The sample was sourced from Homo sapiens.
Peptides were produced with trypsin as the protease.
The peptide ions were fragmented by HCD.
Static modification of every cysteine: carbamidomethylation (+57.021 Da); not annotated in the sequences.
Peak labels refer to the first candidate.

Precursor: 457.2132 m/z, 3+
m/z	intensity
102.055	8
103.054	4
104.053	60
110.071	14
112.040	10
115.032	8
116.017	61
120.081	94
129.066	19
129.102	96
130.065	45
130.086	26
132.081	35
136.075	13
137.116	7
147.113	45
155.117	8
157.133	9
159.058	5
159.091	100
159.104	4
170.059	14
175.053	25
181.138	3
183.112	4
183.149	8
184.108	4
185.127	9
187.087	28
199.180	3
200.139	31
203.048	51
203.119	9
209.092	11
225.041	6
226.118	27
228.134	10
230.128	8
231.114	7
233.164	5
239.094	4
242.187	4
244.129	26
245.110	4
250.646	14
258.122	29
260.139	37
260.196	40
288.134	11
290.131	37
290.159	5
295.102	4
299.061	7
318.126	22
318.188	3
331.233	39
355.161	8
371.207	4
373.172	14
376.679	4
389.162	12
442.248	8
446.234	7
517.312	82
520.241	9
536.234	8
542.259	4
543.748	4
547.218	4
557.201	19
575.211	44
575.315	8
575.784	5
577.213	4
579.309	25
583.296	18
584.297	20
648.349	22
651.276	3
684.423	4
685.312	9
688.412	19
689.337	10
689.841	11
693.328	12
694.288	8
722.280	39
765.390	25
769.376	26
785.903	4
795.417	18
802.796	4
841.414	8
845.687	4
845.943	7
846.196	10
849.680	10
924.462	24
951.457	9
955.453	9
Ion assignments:
147.113 y1
260.196 y2
331.233 y3
517.312 y4
648.349 y5
795.417 y6
924.462 y7
584.297 y9++
203.048 b1
575.211 b4
722.280 b5
129.102 y1-H2O
130.086 y1-NH3
242.187 y2-H2O
250.646 y4-NH3++
575.784 y9-NH3++
557.201 b4-H2O
175.053 a1
547.218 a4
694.288 a5
685.312 parent++
157.133 int(AL-CO)
185.127 int(AL)
230.128 int(WA-CO)
244.129 int(DK)
258.122 int(WA)
290.131 int(MW-CO)
318.126 int(MW)
355.161 int(DKE-H2O)
371.207 int(WAL)
373.172 int(DKE)
389.162 int(MWA)
520.241 int(DKEF)
536.234 int(FMWA)
102.055 imm. E
104.053 imm. M
120.081 imm. F
159.091 imm. W
Candidate peptides: {"[Acetyl]-CDKEFMWALK": "99%"}
PTMs: acetylation on the N-terminus
Elemental formula: C62H92N14O17S2
Theoretical neutral mass: 1368.6206 Da
Explained intensity: 60%
Cleavages seen: 8 of 9
Source protein: Myotrophin (MTPN, P58546)
Protein's organism: Homo sapiens
Measured neutral mass: 1368.618 Da